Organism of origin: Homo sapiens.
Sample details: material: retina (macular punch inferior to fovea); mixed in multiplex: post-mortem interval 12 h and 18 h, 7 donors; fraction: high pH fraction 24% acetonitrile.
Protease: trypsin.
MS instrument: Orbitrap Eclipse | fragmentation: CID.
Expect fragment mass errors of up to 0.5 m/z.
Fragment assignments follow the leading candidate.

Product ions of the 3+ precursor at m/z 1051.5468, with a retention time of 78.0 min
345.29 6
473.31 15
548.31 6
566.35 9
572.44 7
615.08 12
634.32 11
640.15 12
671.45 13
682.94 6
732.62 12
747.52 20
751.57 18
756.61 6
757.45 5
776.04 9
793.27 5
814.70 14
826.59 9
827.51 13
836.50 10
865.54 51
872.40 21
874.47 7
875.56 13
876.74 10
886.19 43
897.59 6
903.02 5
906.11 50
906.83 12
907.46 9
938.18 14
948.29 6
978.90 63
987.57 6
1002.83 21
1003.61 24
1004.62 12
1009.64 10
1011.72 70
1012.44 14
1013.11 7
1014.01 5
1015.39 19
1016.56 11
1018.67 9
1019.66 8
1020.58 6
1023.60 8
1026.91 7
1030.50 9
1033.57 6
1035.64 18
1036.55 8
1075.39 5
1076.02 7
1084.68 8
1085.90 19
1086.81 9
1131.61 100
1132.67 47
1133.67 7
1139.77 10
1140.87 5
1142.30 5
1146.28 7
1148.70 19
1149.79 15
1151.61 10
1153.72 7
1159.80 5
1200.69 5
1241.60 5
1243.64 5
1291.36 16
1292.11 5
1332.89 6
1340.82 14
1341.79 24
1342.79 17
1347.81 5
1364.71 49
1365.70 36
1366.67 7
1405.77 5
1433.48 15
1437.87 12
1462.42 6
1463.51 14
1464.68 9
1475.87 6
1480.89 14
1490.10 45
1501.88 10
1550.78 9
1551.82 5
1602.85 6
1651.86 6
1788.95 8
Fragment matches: 345.29 (y3), 473.31 (y4), 572.44 (y5), 872.40 (y8), 1035.64 (y9), 1148.70 (y10), 1364.71 (y12), 682.94 (y12(2+)), 732.62 (y13(2+)), 1550.78 (y14), 776.04 (y14(2+)), 1651.86 (y15), 826.59 (y15(2+)), 906.11 (y16(2+)), 1011.72 (y18(2+)), 1076.02 (y19(2+)), 1139.77 (y20(2+)), 634.32 (b3), 747.52 (b4), 875.56 (b5), 1003.61 (b6), 1131.61 (b7), 615.08 (b8(2+)), 1341.79 (b9), 671.45 (b9(2+)), 1501.88 (b10), 751.57 (b10(2+)), 1602.85 (b11), 1788.95 (b13), 1291.36 (b20(2+)), 1340.82 (b21(2+)), 1433.48 (b23(2+)), 1490.10 (b24(2+)), 897.59 (y16-18(2+)), 836.50 (b12-18(2+)), 886.19 (b13-18(2+)), 1480.89 (b24-18(2+)), 1200.69 (a8), 876.74 (b5 13C), 1004.62 (b6 13C), 1036.55 (y9 13C), 1132.67 (b7 13C), 1149.79 (y10 13C), 1342.79 (b9 13C), 1365.70 (y12 13C), 1551.82 (y14 13C)
Candidate sequences:
1. (+304.21)-VTELQQQPLC(+57.02)TSVN(+0.98)TIYDNAVQGLR: 85%
Modifications: a TMTpro tag on the N-terminus, carbamidomethylation on C10 and deamidation on N14; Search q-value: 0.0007; Source protein: Leucine-rich repeat-containing protein 59 (LRRC59, Q96AG4); Protein positions: 268-292